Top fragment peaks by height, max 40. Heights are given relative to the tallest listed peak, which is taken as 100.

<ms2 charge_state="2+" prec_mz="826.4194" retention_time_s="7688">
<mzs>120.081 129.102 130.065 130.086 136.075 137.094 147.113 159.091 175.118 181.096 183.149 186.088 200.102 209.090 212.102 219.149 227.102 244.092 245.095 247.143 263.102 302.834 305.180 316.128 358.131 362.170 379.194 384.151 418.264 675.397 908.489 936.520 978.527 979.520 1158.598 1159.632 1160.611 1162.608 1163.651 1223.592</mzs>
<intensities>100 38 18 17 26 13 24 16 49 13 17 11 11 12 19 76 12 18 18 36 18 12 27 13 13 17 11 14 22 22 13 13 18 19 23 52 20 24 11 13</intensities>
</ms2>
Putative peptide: VFDQPENFSGLISAK (0.99)
Modifications: none | Monoisotopic mass: 1650.8253 Da | Error: -0.7 ppm | Explained intensity: 52% | Bonds covered: 8 of 14 | Source protein: Outer membrane assembly protein (asmA, B4ESZ0) | Protein positions: 442-456 | Species: Proteus mirabilis | Precursor neutral mass: 1650.824 Da
Assignments:
- immonium F, 120.081
- y(1)-H2O, 129.102
- y(1)-NH3, 130.086
- y(1), 147.113
- internal PE-H2O, 209.090
- a(2), 219.149
- internal PE, 227.102
- internal DQ, 244.092
- b(2), 247.143
- internal FD, 263.102
- y(3), 305.180
- b(3), 362.170
- y(4), 418.264
- y(7), 675.397
- y(9), 936.520
- y(11), 1162.608

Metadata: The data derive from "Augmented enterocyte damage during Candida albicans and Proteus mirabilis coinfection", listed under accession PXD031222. The study covers Candida albicans and Proteus mirabilis HI4320. The sample: strain: HI4320; medium: KBM cell culture medium; treatment: none (unconditioned medium); time: 5 h. Protease for the digest: trypsin. Analysis was carried out on Q Exactive HF.